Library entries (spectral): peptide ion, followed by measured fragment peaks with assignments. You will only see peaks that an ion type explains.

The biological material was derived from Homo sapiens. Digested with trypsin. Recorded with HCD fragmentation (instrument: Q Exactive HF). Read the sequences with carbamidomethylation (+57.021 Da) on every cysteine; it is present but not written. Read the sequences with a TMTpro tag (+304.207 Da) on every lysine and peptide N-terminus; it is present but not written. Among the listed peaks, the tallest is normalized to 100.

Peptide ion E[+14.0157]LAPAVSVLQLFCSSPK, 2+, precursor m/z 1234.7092
(120.0813, 2)[immonium F] (141.1024, 2)[internal-AP-CO] (169.0978, 2)[internal-AP] (242.1497, 3)[internal-LQ] (268.1660, 4)[internal-PAV] (305.2145, 13)[whole tag]
(355.1978, 3)[internal-PAVS] (420.2780, 8)[a1] (448.2734, 48)[b1] (451.3206, 15)[y1] (454.2668, 2)[internal-PAVSV] (533.3640, 7)[a2]
(548.3736, 100)[y2] (561.3577, 52)[b2] (567.3493, 2)[internal-PAVSVL] (604.4007, 10)[a3] (632.3950, 79)[b3] (635.4054, 14)[y3]
(722.4376, 11)[y4] (772.4872, 2)[a5] (800.4844, 12)[b5] (871.5601, 2)[a6] (882.4686, 13)[y5] (899.5533, 15)[b6]
(968.5720, 2)[b7-H2O] (969.5826, 3)[b7-H2O isotope] (986.5875, 8)[b7] (1029.5361, 14)[y6] (1057.6659, 2)[a8] (1067.6411, 5)[b8-H2O]
(1085.6586, 5)[b8] (1086.6544, 5)[b8 isotope] (1142.6235, 8)[y7] (1198.7419, 8)[b9] (1226.2067, 2)[precursor-NH3 2+] (1253.6636, 2)[y8-NH3]
(1254.6560, 3)[y8-NH3 isotope] (1270.6803, 4)[y8] (1271.6831, 4)[y8 isotope] (1326.7944, 5)[b10] (1327.7971, 6)[b10 isotope] (1383.7657, 5)[y9]
(1384.7629, 5)[y9 isotope] (1439.8770, 2)[b11] (1569.8641, 2)[y11] (1837.0232, 2)[y14]
Certainty: fairly high

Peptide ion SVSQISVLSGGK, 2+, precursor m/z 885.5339
(216.0980, 5)[internal-SQ] (305.2143, 33)[whole tag] (364.2515, 9)[a1] (392.2466, 67)[b1] (451.3202, 40)[y1] (463.3191, 19)[a2]
(473.3054, 11)[b2-H2O] (491.3151, 54)[b2] (508.3423, 31)[y2] (550.3522, 5)[a3] (560.3372, 7)[b3-H2O] (565.3633, 67)[y3]
(578.3472, 37)[b3] (634.3839, 4)[y4-H2O] (635.3673, 8)[y4-NH3] (652.3953, 100)[y4] (678.4109, 16)[a4] (688.3961, 21)[b4-H2O]
(706.4062, 100)[b4] (747.4677, 5)[y5-H2O] (765.4798, 87)[y5] (819.4904, 73)[b5] (864.5468, 28)[y6] (888.5126, 30)[b6-H2O]
(906.5227, 72)[b6] (933.5629, 6)[y7-H2O] (951.5800, 86)[y7] (977.5928, 10)[a7] (987.5804, 47)[b7-H2O] (1005.5907, 43)[b7]
(1064.6636, 26)[y8] (1090.6794, 4)[a8] (1101.6514, 3)[b8-NH3] (1118.6759, 46)[b8] (1175.6962, 4)[y9-NH3] (1177.7045, 5)[a9]
(1187.6890, 5)[b9-H2O] (1192.7266, 8)[y9] (1205.7064, 17)[b9] (1244.7203, 5)[b10-H2O] (1262.7300, 5)[b10] (1279.7548, 19)[y10]
(1319.7500, 8)[b11] (1378.8221, 8)[y11]
Certainty: high

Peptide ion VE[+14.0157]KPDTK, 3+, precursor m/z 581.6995
(305.2147, 70)[whole tag] (376.2881, 22)[a1] (404.2831, 53)[b1] (451.3204, 55)[y1] (490.3265, 21)[b3 2+] (547.3424, 29)[b2]
(552.3687, 65)[y2] (596.3658, 29)[b5 2+] (598.8784, 7)[y5 2+] (667.3952, 11)[y3] (670.4094, 14)[y6 2+] (764.4489, 100)[y4]
Certainty: fairly high

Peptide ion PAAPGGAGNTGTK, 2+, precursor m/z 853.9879
(283.1406, 7)[internal-APGG] (305.2142, 38)[whole tag] (374.2737, 7)[a1] (445.3100, 19)[a2] (451.3203, 40)[y1] (473.3041, 81)[b2]
(516.3471, 32)[a3] (544.3416, 100)[b3] (552.3657, 11)[y2] (609.3881, 27)[y3] (698.4176, 6)[b5] (710.4382, 17)[y4]
(755.4380, 8)[b6] (826.4674, 6)[b7] (881.5006, 15)[y6] (952.5415, 8)[y7] (997.5365, 9)[b9] (1066.5795, 15)[y9]
(1145.6224, 9)[y10-H2O] (1163.6364, 77)[y10] (1234.6678, 12)[y11]
Certainty: high

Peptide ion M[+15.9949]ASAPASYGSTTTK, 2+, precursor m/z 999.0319
(305.2150, 33)[whole tag] (451.3204, 67)[y1] (452.2509, 35)[b1] (459.2888, 15)[b2-CH4SO] (495.2949, 5)[a2] (523.2869, 17)[b2]
(546.3219, 44)[b3-CH4SO] (552.3694, 39)[y2] (610.3196, 34)[b3] (617.3588, 79)[b4-CH4SO] (653.3615, 11)[a4] (653.4163, 31)[y3]
(663.3492, 11)[b4-H2O] (681.3571, 64)[b4] (754.4643, 19)[y4] (785.4495, 13)[b6-CH4SO] (841.4982, 16)[y5] (849.4518, 12)[b6]
(872.4810, 12)[b7-CH4SO] (880.5033, 5)[y6-H2O] (898.5183, 47)[y6] (936.4800, 9)[b7] (967.0314, 100)[precursor-CH4SO 2+] (1035.5428, 8)[b8-CH4SO]
(1061.5819, 24)[y7] (1092.5664, 6)[b9-CH4SO] (1099.5402, 7)[b8] (1148.6141, 24)[y8] (1156.5612, 10)[b9] (1179.5928, 5)[b10-CH4SO]
(1180.5978, 6)[b10-CH4SO isotope] (1219.6481, 8)[y9] (1298.6899, 7)[y10-H2O] (1316.7039, 90)[y10] (1387.7443, 21)[y11] (1474.7682, 15)[y12]
(1482.7379, 10)[b13-CH4SO] (1545.8134, 11)[y13]
Certainty: high

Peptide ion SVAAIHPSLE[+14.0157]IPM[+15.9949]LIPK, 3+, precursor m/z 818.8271
(110.0716, 21)[immonium H] (167.0816, 2)[internal-PS-H2O] (185.0920, 3)[internal-PS] (235.1189, 3)[internal-HP] (245.0956, 9)[internal-PM[+15.9949]] (257.1496, 1)[internal-LE[+14.0157]]
(280.1656, 5)[internal-PSL-H2O] (298.1761, 7)[internal-PSL] (305.2144, 4)[whole tag] (344.1812, 1)[internal-SLE[+14.0157]] (358.1795, 13)[internal-IPM[+15.9949]] (392.2471, 3)[b1]
(441.2346, 11)[internal-PSLE[+14.0157]] (442.2695, 15)[b6 2+] (451.3200, 7)[y1] (471.2638, 6)[internal-IPM[+15.9949]L] (490.7968, 1)[b7 2+] (491.3186, 3)[b2]
(525.3069, 7)[b8-H2O 2+] (534.3124, 11)[b8 2+] (548.3730, 100)[y2] (554.3201, 2)[internal-PSLE[+14.0157]I] (562.3518, 7)[b3] (581.8495, 12)[b9-H2O 2+]
(590.8546, 10)[b9 2+] (633.3896, 26)[b4] (653.3791, 1)[b10-H2O 2+] (661.4575, 8)[y3] (662.3839, 26)[b10 2+] (718.4797, 3)[a5]
(718.9257, 7)[b11 2+] (746.4736, 41)[b5] (774.5414, 3)[y4] (840.9682, 1)[b13 2+] (855.5376, 6)[a6] (883.5331, 21)[b6]
(954.6314, 14)[y6-CH4SO] (1018.6310, 8)[y6] (1180.7042, 1)[b9] (1323.7622, 3)[b10] (1436.8379, 2)[b11]
Certainty: fairly high